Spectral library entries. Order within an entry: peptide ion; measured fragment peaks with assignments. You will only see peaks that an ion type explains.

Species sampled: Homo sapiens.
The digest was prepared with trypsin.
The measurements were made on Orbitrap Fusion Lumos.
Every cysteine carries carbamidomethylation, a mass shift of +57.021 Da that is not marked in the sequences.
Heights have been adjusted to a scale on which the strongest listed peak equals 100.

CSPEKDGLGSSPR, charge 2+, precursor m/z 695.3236
175.118	38	y1
220.075	48	a2
227.102	14	int. PE
248.069	35	b2
503.251	23	y5
571.793	100	y11(2+)
673.361	65	y7
686.811	31	precursor-NH3(2+)
788.387	57	y8
916.492	25	y9
1142.573	94	y11
Confidence in the match: 0.99

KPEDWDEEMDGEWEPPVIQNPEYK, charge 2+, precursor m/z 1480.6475
310.175	11	y2
355.196	5	b3
470.223	8	b4
535.324	5	int. PPVIQ
536.270	37	y4
649.363	13	int. PPVIQN
650.314	14	y5
771.328	10	b6
778.369	15	y6
891.454	19	y7
1087.575	9	y9
1167.609	8	y10-NH3
1184.627	100	y10
1275.479	25	b10
1313.664	11	y11
1461.538	14	b12
1685.813	12	y14
1758.641	7	b14-H2O
1776.660	44	b14
Confidence in the match: 0.99

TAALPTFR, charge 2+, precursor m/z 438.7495
120.080	5	immonium F
145.097	61	a2
155.081	2	b2-H2O
157.133	7	int. AL-CO
158.092	3	y1-NH3
171.112	2	int. PT-CO
173.092	55	b2
175.119	16	y1
181.097	1	int. PT-H2O
183.150	1	int. LP-CO
185.128	2	int. AL
199.107	8	int. PT
211.143	1	int. LP
221.128	1	int. TF-CO
226.119	3	b3-H2O
244.129	51	b3
249.123	2	int. TF
260.647	11	y4(2+)
305.160	4	y2-NH3
317.189	1	y5(2+)
322.187	3	y2
339.202	2	b4-H2O
388.230	2	y7(2+)
406.208	2	y3-NH3
423.234	4	y3
429.746	3	precursor-H2O(2+)
502.276	6	y4-H2O
503.263	12	y4-NH3
520.287	100	y4
616.342	1	y5-NH3
633.371	21	y5
704.406	67	y6
775.443	8	y7
Confidence in the match: 0.99